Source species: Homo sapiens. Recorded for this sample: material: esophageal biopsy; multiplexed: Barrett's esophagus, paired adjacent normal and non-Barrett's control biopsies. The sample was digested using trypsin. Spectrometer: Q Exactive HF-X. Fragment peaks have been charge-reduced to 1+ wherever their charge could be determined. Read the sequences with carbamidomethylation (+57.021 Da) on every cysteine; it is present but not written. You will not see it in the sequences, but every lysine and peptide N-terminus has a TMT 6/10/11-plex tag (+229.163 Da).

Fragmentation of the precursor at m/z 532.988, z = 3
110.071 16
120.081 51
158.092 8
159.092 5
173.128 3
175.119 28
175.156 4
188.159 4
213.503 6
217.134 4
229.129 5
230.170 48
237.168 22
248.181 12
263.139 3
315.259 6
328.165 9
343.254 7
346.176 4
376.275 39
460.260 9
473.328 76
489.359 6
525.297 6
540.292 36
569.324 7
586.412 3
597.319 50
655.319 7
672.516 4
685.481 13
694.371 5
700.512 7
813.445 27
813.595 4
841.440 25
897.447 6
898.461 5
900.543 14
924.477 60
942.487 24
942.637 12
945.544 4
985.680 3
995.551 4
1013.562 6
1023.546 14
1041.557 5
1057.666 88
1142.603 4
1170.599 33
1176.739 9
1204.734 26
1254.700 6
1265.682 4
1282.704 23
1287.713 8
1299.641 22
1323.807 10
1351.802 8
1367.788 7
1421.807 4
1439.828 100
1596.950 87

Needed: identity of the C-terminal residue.
R, that is, arginine.

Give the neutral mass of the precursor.
Computed: 1595.942 Da. Method: (m/z − 1.00728) × 3.

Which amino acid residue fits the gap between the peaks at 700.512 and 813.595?
The spacing of 113.083 matches leucine or isoleucine (L/I), whose residue mass is 113.084.

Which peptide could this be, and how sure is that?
{"LKLEDFFAR": 0.99}

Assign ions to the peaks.
175.119 [y1] | 540.292 [y4] | 655.319 [y5] | 328.165 [y5 2+] | 897.447 [y7] | 1254.700 [y8] | 343.254 [b1] | 700.512 [b2] | 813.595 [b3] | 942.637 [b4] | 1057.666 [b5] | 1204.734 [b6] | 1351.802 [b7] | 158.092 [y1-NH3] | 229.129 [y2-NH3] | 315.259 [a1] | 672.516 [a2] | 1176.739 [a6] | 1323.807 [a7] | 1596.950 [p] | 120.081 [imm. F] | 230.170 [whole tag]

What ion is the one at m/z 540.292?
m/z 540.292 is due to y4, that is, the last 4 residues (FFAR), charge 1+.

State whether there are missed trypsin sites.
1 in total, after K2.

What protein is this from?
Glucose-6-phosphate 1-dehydrogenase (G6PD, P11413), residues 96 to 104.